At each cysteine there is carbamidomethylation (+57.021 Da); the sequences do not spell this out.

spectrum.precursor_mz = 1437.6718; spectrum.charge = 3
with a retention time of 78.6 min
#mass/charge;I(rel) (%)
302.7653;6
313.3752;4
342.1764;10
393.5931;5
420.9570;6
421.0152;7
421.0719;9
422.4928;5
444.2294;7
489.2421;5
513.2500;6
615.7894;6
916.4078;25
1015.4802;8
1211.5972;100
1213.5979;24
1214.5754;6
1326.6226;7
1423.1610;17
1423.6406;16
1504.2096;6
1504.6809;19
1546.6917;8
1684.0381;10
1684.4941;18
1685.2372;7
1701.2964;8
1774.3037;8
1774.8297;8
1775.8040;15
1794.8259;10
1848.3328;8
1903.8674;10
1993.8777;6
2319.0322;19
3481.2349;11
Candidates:
#1 GGQVFQFFYMVYPYHQPEVAQFTGYDPVVSCGVGHGSR (90%)
Modified residues: only the fixed ones
Elemental formula: C199H276N50O55S2
Monoisotopic mass: 4309.9779 Da
Precursor mass error: +3.6 ppm
From protein: Larval serum protein 2 (Lsp2, Q24388)
Position in protein: 621-658
Observed mass: 4309.994 Da
Peak labels:
  513.2500 y5
  916.4078 y9
  1015.4802 y10
  1211.5972 y12
  1326.6226 y13
  1546.6917 y15
  1794.8259 y17
  1504.2096 y27 2+
  1774.3037 y31 2+
  342.1764 b4
  489.2421 b5

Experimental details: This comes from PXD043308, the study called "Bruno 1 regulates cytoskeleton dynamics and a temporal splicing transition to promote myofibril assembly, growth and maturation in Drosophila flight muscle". The analysed material came from Drosophila melanogaster. Recorded for this sample: material: flight muscle. Proteins were digested with trypsin. Run on Q Exactive HF, fragmented with HCD.